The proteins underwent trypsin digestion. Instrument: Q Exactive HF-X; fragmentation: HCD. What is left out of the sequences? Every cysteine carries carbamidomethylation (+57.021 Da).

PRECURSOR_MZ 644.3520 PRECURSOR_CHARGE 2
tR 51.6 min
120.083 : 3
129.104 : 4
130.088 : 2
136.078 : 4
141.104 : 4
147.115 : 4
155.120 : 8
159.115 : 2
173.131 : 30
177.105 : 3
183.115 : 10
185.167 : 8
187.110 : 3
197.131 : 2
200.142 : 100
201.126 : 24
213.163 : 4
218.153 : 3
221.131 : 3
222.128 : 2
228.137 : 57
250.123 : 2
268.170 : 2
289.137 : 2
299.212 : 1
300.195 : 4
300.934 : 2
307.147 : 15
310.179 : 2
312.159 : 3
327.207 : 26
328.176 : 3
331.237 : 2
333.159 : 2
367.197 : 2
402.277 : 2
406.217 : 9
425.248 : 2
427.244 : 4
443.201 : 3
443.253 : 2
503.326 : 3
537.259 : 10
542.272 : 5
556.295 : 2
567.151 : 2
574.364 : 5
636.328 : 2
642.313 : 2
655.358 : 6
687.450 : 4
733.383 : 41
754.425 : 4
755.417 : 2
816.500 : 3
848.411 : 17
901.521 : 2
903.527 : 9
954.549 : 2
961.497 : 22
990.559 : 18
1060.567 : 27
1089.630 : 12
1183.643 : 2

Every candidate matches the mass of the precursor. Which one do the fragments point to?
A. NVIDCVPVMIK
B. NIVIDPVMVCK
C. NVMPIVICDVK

Answer: B, NIVIDPVMVCK.

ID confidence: 0.99
Annotation:
129.104: y1-H2O
130.088: y1-NH3
147.115: y1
185.167: internal-IV-CO
197.131: internal-PV
200.142: a2
213.163: internal-IV
228.137: b2
289.137: y2-H2O
299.212: a3
307.147: y2
310.179: b3-NH3
312.159: internal-DPV
327.207: b3
328.176: internal-PVM
367.197: y6^2
406.217: y3
425.248: internal-VIDP
427.244: internal-PVMV
443.201: internal-DPVM
537.259: y4
636.328: y5
733.383: y6
848.411: y7
961.497: y8
1060.567: y9